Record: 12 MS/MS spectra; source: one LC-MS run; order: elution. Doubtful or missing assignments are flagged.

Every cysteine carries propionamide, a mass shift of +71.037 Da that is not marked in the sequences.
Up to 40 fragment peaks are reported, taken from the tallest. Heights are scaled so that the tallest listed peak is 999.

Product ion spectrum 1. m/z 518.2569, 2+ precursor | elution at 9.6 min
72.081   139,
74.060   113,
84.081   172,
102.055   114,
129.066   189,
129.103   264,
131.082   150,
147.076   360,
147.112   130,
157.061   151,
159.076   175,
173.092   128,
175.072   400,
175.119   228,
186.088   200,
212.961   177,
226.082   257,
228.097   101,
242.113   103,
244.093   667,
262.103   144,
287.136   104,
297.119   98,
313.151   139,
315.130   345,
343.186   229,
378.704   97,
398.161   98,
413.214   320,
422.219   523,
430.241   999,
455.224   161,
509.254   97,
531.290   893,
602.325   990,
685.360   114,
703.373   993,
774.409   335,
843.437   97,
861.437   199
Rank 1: SSSATATPSAR
Confidence in the match: high, 99%
Other candidates: none in contention
Matched intensity: 78% | Protein's organism: Bos taurus | Neutral mass: 1034.499 Da
Fragment matches: 430.241 (y_4) | 703.373 (y_7) | 602.325 (y_6) | 531.290 (y_5) | 244.093 (b_3-H2O) | 422.219 (y_9-H2O(2+)) | 175.072 (b_2) | 147.076 (a_2) | 315.130 (b_4-H2O) | 774.409 (y_8) | 413.214 (y_4-NH3) | 343.186 (y_7-H2O(2+)) | 175.119 (y_1) | 861.437 (y_9) | 159.076 (int. SA) | 157.061 (b_2-H2O) | 131.082 (int. SA-CO) | 262.103 (b_3) | 173.092 (int. AT) | 685.360 (y_7-H2O) | 74.060 (imm T) | 843.437 (y_9-H2O) | 378.704 (y_8-H2O(2+)) | 509.254 (parent-H2O(2+))

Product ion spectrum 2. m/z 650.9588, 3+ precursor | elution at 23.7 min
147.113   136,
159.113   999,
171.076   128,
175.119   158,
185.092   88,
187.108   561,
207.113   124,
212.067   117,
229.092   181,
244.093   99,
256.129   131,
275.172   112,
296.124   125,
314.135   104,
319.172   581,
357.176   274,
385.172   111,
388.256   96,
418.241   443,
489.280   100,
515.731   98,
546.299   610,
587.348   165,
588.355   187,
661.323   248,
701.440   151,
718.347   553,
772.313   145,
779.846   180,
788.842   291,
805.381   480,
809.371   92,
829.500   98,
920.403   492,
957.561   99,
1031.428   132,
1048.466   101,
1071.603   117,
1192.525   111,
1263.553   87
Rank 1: SVSTPSEAGSQDSGDGAVGSR
Confidence in the match: high, 99%
Other candidates: none in contention
Matched intensity: 79% | Protein's organism: Bos taurus | Neutral mass: 1949.855 Da
Fragment matches: 159.113 (a_2) | 546.299 (y_6) | 319.172 (y_3) | 187.108 (b_2) | 718.347 (y_8) | 920.403 (y_10) | 805.381 (y_9) | 418.241 (y_4) | 788.842 (y_17(2+)) | 357.176 (b_4-H2O) | 661.323 (y_7) | 779.846 (y_17-H2O(2+)) | 175.119 (y_1) | 1031.428 (y_11-NH3) | 256.129 (b_3-H2O) | 296.124 (int. PSE-H2O) | 1192.525 (y_13) | 385.172 (int. PSEA) | 314.135 (int. PSE) | 1048.466 (y_11) | 489.280 (y_5) | 244.093 (int. QD) | 515.731 (y_11-H2O(2+)) | 185.092 (int. PS) | 1263.553 (y_14)

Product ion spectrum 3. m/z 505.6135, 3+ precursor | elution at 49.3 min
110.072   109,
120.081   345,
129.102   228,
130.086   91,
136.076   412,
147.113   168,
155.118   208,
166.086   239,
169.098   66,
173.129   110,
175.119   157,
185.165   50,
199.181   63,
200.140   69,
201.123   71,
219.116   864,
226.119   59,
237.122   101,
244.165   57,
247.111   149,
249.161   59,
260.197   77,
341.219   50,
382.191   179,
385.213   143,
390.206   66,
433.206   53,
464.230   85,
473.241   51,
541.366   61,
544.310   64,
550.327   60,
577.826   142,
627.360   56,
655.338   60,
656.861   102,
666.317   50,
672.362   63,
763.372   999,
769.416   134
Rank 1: QVLLYEPQVNSPK
Confidence in the match: high, 99%
Other candidates: none in contention
Matched intensity: 25% | Protein's organism: Bos taurus | Neutral mass: 1513.819 Da
Fragment matches: 136.076 (imm Y) | 129.102 (y_1-H2O) | 147.113 (y_1) | 385.213 (y_7(2+)) | 769.416 (y_7) | 130.086 (y_1-NH3) | 200.140 (a_2) | 544.310 (y_5) | 672.362 (y_6) | 655.338 (y_6-NH3) | 244.165 (y_2) | 341.219 (b_3)

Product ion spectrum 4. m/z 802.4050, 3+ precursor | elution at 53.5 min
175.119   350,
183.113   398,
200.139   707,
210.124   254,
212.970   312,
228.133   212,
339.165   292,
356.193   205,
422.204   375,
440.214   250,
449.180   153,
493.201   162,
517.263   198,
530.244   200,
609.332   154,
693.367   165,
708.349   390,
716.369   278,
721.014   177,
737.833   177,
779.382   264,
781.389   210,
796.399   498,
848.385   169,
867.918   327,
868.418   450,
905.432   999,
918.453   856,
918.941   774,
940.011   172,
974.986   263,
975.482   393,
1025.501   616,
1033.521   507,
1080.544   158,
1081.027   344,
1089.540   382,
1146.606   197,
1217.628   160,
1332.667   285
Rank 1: QVQTLTCEVDALKGTNESLER
Confidence in the match: high, 99%
Other candidates: none in contention
Matched intensity: 69% | Protein's organism: Bos taurus | Neutral mass: 2404.193 Da
Fragment matches: 905.432 (y_8) | 918.453 (y_16(2+)) | 200.139 (a_2) | 1025.501 (y_18(2+)) | 1033.521 (y_9) | 796.399 (parent-H2O(3+)) | 868.418 (y_15(2+) iso1) | 975.482 (y_17(2+) iso1) | 1089.540 (y_19(2+)) | 175.119 (y_1) | 1081.027 (y_19-NH3(2+)) | 867.918 (y_15(2+)) | 339.165 (b_3-NH3) | 1332.667 (y_12) | 716.369 (y_13(2+)) | 974.986 (y_17(2+)) | 210.124 (b_2-H2O) | 440.214 (b_4-NH3) | 228.133 (b_2) | 356.193 (b_3) | 517.263 (y_9(2+)) | 1146.606 (y_10) | 1217.628 (y_11) | 1080.544 (y_19-H2O(2+)) | 609.332 (y_11(2+))

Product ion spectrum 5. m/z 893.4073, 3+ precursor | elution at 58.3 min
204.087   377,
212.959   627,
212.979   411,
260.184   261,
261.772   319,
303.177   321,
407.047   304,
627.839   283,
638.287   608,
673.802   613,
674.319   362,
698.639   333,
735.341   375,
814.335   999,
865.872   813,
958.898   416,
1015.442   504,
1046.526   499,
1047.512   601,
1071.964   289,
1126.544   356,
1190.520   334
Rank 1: SVDSFLLADGPEEQPHAAPPESTHM(ox)
Confidence in the match: low, 60%
Other candidates: none in contention
Neutral mass: 2677.200 Da
Fragment matches: 814.335 (y_7) | 865.872 (y_16(2+)) | 1015.442 (y_19(2+)) | 958.898 (y_18(2+)) | 1190.520 (y_11)

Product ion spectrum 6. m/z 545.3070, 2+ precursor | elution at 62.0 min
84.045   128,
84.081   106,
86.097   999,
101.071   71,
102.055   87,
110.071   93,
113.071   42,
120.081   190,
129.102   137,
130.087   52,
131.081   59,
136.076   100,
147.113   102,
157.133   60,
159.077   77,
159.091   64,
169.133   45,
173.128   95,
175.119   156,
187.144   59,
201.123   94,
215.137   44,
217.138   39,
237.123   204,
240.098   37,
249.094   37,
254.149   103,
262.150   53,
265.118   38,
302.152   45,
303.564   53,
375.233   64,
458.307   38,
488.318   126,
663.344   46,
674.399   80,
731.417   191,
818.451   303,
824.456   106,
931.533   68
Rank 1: GTLSGWILSR
Confidence in the match: high, 99%
Other candidates: none in contention
Matched intensity: 59% | Protein's organism: Bos taurus | Neutral mass: 1088.599 Da
Fragment matches: 86.097 (imm L/I) | 818.451 (y_7) | 731.417 (y_6) | 175.119 (y_1) | 488.318 (y_4) | 254.149 (b_3-H2O) | 173.128 (int. LS-CO) | 201.123 (int. LS) | 674.399 (y_5) | 159.077 (b_2) | 931.533 (y_8) | 159.091 (imm W) | 375.233 (y_3) | 187.144 (int. TL-CO) | 131.081 (a_2) | 262.150 (y_2) | 215.137 (int. TL)

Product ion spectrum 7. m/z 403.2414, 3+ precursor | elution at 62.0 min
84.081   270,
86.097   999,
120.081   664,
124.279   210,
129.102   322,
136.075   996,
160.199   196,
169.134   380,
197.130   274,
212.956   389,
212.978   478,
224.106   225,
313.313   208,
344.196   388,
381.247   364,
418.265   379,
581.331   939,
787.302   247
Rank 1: LAPVFVYGTLK
Confidence in the match: fairly high, 90%
Other candidates: none in contention
Matched intensity: 75% | Protein's organism: Bos taurus | Neutral mass: 1206.702 Da
Fragment matches: 86.097 (imm L/I) | 136.075 (imm Y) | 581.331 (y_5) | 120.081 (imm F) | 344.196 (int. PVF) | 169.134 (int. PV-CO) | 418.265 (y_4) | 381.247 (b_4) | 129.102 (y_1-H2O) | 197.130 (int. PV) | 84.081 (imm K-NH3)

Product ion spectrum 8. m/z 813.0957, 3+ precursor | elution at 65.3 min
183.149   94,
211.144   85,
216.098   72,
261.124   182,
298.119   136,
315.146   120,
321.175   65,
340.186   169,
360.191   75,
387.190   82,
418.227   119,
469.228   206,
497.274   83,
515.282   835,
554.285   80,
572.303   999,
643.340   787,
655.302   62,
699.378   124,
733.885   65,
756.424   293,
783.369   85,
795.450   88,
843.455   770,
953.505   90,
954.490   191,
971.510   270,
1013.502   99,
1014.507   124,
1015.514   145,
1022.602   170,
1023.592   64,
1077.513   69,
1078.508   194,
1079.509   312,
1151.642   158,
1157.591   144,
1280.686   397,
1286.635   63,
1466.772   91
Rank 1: KLASQGNLPLEEWQSLAGPPSSK
Confidence in the match: high, 99%
Other candidates: none in contention
Matched intensity: 79% | Protein's organism: Bos taurus | Neutral mass: 2436.265 Da
Fragment matches: 572.303 (y_6) | 515.282 (y_5) | 643.340 (y_7) | 843.455 (y_9) | 1280.686 (b_12) | 756.424 (y_8) | 971.510 (y_10) | 469.228 (int. PLEE) | 954.490 (y_10-NH3) | 1022.602 (b_10) | 340.186 (int. PLE) | 1151.642 (b_11) | 1157.591 (y_11) | 699.378 (b_7) | 315.146 (int. WQ) | 418.227 (y_4) | 183.149 (int. LP-CO) | 1466.772 (b_13) | 953.505 (y_10-H2O) | 783.369 (int. PLEEWQ) | 211.144 (int. LP) | 497.274 (y_5-H2O) | 216.098 (int. SQ) | 321.175 (y_3) | 733.885 (b_13(2+)) | 1286.635 (y_12)

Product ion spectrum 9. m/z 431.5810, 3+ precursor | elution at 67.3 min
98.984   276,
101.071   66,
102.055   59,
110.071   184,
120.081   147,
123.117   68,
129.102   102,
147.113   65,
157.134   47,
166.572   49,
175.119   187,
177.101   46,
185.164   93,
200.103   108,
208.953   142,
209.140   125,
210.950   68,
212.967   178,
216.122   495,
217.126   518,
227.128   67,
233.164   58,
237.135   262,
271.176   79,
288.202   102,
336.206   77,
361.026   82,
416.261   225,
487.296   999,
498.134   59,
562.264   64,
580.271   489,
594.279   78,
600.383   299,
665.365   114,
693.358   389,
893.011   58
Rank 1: HVVEDLIAQIR
Confidence in the match: high, 99%
Other candidates: none in contention
Matched intensity: 59% | Protein's organism: Bos taurus | Neutral mass: 1291.721 Da
Fragment matches: 487.296 (y_4) | 580.271 (b_5) | 693.358 (b_6) | 600.383 (y_5) | 237.135 (b_2) | 416.261 (y_3) | 175.119 (y_1) | 110.071 (imm H) | 209.140 (a_2) | 665.365 (a_6) | 200.103 (int. AQ) | 288.202 (y_2) | 271.176 (y_2-NH3) | 336.206 (b_3) | 101.071 (imm Q) | 562.264 (b_5-H2O) | 102.055 (imm E)

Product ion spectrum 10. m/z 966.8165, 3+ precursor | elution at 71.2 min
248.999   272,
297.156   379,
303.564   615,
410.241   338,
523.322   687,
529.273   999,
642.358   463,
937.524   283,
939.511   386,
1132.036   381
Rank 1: LPAGALLGEENKGYYYLM(ox)QELPQER
Confidence in the match: low, 60%
Other candidates: none in contention
Neutral mass: 2897.428 Da
Fragment matches: 529.273 (y_4) | 523.322 (b_6) | 642.358 (y_5) | 297.156 (int. PAGA) | 410.241 (b_5)

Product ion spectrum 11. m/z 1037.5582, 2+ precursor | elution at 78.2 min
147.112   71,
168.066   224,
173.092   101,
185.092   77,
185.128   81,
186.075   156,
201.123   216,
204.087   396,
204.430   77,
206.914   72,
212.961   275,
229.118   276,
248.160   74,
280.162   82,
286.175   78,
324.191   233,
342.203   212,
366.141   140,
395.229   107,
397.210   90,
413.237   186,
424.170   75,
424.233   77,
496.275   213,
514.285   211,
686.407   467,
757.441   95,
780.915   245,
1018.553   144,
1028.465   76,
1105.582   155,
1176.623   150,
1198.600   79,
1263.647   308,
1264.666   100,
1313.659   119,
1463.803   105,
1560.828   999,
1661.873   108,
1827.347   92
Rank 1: EVLATPSLSASFNAPLLDTK
Confidence in the match: high, 99%
Other candidates: none in contention
Matched intensity: 68% | Protein's organism: Bos taurus | Neutral mass: 2073.102 Da
Fragment matches: 1560.828 (y_15) | 686.407 (y_6) | 1263.647 (y_12) | 229.118 (b_2) | 780.915 (y_15(2+)) | 324.191 (b_3-H2O) | 201.123 (a_2) | 496.275 (b_5-H2O) | 342.203 (b_3) | 514.285 (b_5) | 413.237 (b_4) | 1105.582 (y_10) | 1176.623 (y_11) | 1018.553 (y_9) | 1661.873 (y_16) | 395.229 (b_4-H2O) | 173.092 (int. AT) | 757.441 (y_7) | 185.128 (int. LA) | 286.175 (int. LAT) | 185.092 (int. PS) | 248.160 (y_2) | 147.112 (y_1)

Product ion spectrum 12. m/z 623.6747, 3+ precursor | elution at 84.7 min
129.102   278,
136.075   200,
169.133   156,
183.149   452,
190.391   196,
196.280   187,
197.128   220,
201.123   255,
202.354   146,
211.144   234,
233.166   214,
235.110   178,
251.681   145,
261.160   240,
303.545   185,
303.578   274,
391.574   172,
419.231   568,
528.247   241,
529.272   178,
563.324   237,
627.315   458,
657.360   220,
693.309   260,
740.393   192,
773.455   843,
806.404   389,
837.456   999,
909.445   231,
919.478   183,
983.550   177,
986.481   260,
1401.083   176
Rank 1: MLLM(ox)MGLLLPLVYAM(ox)K
Confidence in the match: low, 40%
Other candidates: MLLMM(ox)GLLLPLVYAM(ox)K (very low, 25%); M(ox)LLMMGLLLPLVYAM(ox)K (very low, 20%)
Positional isomers that this scan does not fully resolve.
Protein's organism: Bos taurus | Neutral mass: 1868.002 Da
Fragment matches for the leading candidate: 837.456 (y_7) | 773.455 (y_7-CH4SO) | 419.231 (y_7(2+)) | 627.315 (y_5) | 806.404 (b_7) | 129.102 (y_1-H2O) | 693.309 (b_6) | 528.247 (y_4) | 136.075 (imm Y) | 740.393 (y_6) | 919.478 (b_8)

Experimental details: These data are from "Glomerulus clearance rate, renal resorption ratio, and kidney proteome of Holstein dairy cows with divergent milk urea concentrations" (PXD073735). The sample under study is from Bos taurus. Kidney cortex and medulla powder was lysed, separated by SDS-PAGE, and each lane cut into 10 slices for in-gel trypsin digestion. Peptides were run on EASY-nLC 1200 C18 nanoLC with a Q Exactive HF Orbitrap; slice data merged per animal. Sample conditions: strain: German Holstein; material: kidney cortex and medulla; medium: total mixed ration, 15% crude protein. Digestion was done with trypsin. Instrument used: Q Exactive HF.